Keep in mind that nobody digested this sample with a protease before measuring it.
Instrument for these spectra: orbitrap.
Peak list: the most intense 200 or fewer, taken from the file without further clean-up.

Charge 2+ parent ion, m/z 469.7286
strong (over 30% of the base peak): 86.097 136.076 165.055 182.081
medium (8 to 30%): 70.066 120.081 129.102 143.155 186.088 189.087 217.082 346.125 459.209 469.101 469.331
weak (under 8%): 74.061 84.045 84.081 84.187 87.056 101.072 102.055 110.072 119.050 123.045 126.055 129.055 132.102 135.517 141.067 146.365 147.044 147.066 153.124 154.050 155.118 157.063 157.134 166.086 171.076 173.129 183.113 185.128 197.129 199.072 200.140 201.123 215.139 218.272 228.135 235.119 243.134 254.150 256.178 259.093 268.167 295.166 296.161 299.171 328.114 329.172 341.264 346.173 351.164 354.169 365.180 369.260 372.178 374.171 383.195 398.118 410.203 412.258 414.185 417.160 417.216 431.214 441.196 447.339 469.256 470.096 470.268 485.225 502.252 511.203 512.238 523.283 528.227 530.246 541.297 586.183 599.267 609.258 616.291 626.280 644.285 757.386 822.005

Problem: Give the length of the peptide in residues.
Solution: Length: 8 residues.

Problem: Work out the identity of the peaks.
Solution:
182.081	y1 +Y
295.166	y2 +L
217.082	b2 +SE
346.125	b3 +E
459.209	b4 +L
530.246	b5 +A
644.285	b6 +N
199.072	b2-H2O
328.114	b3-H2O
441.196	b4-H2O
512.238	b5-H2O
626.280	b6-H2O
189.087	a2
431.214	a4
502.252	a5
616.291	a6
157.134	internal LA-CO
185.128	internal LA
186.088	internal AN
200.140	internal NL-CO
215.139	internal EL-CO
228.135	internal NL
243.134	internal EL
259.093	internal EE
299.171	internal LAN
354.169	internal EEL-H2O
372.178	internal EEL
412.258	internal LANL
84.045	Imm-E-H2O
86.097	Imm-L/I
87.056	Imm-N
102.055	Imm-E
136.076	Imm-Y

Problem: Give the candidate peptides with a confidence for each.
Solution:
1) SEELANLY (very high)